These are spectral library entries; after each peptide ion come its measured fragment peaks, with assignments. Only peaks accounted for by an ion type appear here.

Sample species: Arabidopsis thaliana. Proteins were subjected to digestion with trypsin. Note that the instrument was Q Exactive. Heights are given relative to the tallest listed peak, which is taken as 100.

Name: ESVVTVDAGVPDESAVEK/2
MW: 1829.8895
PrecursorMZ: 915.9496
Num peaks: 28
147.1122 2 y1
185.0910 2 int(PD-28)
199.0704 8 b2-18
201.1220 5 int(VT)
213.0859 2 int(PD)
217.0798 3 b2
229.1164 3 int(VE)
298.1379 20 b3-18
316.1486 25 b3
375.2206 6 y3
387.2195 3 a4
397.2057 3 b4-18
415.2146 12 b4
498.2540 18 b5-18
500.1949 5 int(PDESA)
516.2639 5 b5
533.2904 7 y5
597.3213 9 b6-18
599.2624 4 int(PDESAV)
662.3301 9 y6
874.4100 100 y8
973.4807 8 y9
1030.4915 45 y10
1101.5413 27 y11
1216.5616 71 y12
1315.6323 26 y13
1416.6766 43 y14
1515.7531 5 y15
Confidence: 0.99

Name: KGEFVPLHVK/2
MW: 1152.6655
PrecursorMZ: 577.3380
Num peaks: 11
147.1123 44 y1
169.0953 10 b2-17
246.1799 34 y2
297.1531 27 b3-18
298.1371 10 b3-17
315.1650 39 b3
383.2390 21 y3
454.7509 100 b8(2+)
593.3745 73 y5
771.4372 71 b7
1025.5710 84 y9
Confidence: 0.98